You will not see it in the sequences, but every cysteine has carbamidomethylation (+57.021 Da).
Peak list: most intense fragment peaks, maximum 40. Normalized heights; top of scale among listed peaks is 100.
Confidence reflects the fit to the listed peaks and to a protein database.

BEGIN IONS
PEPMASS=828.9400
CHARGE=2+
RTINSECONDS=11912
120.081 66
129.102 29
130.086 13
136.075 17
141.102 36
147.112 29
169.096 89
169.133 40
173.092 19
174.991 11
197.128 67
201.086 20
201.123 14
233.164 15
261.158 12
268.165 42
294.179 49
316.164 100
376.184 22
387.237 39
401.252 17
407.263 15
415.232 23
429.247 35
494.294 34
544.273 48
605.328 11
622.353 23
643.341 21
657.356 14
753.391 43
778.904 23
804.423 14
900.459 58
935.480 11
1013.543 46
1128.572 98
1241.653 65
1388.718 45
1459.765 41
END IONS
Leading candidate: VPAFLDLFMQSLFK as its M+1 isotope (confidence 0.90)
PTMs: none
Elemental formula: C81H122N16O19S
Monoisotopic mass: 1654.8793 Da
Precursor neutral mass: 1655.865 Da (M+1 peak)
Peaks accounted for: 120.081 is F immonium, 129.102 is y1-H2O, 130.086 is y1-NH3, 141.102 is int(PA-CO), 147.112 is y1, 169.096 is int(PA), 169.133 is a2, 197.128 is b2, 201.123 is int(SL), 233.164 is int(FL-CO), 261.158 is int(FL), 268.165 is b3, 294.179 is y2, 316.164 is int(PAF), 376.184 is int(FLD), 387.237 is a4, 407.263 is y3, 415.232 is b4, 429.247 is int(PAFL), 494.294 is y4, 544.273 is int(PAFLD), 605.328 is y5-NH3, 622.353 is y5, 643.341 is b6, 657.356 is int(PAFLDL), 753.391 is y6, 778.904 is y13++, 900.459 is y7, 1013.543 is y8, 1128.572 is y9, 1241.653 is y10, 1388.718 is y11, 1459.765 is y12

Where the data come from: The specimen is from Homo sapiens. Experimental condition: run type: fraction series; strain: HEK293; material: cells; dose: 1 mg peptide; fraction: 03. Digest: trypsin. The data were collected using HCD fragmentation.